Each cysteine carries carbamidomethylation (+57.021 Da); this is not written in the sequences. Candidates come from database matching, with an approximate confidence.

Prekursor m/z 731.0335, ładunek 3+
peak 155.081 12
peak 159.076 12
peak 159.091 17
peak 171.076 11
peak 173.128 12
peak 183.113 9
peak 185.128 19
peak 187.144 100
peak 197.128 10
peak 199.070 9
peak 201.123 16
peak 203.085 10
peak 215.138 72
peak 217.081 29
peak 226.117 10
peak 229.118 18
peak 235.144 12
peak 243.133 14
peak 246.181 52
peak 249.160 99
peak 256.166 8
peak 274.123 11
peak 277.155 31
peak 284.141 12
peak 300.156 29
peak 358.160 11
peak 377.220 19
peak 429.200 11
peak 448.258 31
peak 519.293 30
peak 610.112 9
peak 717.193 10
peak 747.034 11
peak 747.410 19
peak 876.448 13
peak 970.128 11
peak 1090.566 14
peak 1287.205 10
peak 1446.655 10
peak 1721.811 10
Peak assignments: [(246.181, "y2 +VK"), (377.220, "y3 +M"), (448.258, "y4 +A"), (519.293, "y5 +A"), (747.410, "y7 +DL"), (876.448, "y8 +E"), (1090.566, "y10 +TL"), (277.155, "b2 +LY"), (249.160, "a2"), (256.166, "internal-LAA"), (274.123, "internal-AAM"), (300.156, "internal-DLA"), (358.160, "internal-LED"), (429.200, "internal-EDLA")]
Top candidate: LYDTGTSTYVTLEDLAAMVK - 0.90
Modified residues: none
Formula: C97H155N21O34S
Theoretical neutral mass: 2190.0766 Da
Share of listed intensity explained: 44%
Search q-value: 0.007
Order not fixed by the main ion series: L1-Y2, D3-V10, T11-L12, D14-L15, V19-K20

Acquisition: Experimental condition: organism: bioreactor microbial community (Methylocystis, Pseudoxanthomonas, Meiothermus); treatment: methane with selenate as electron acceptor. enzyme=trypsin. Run on Q Exactive Plus, fragmented with HCD.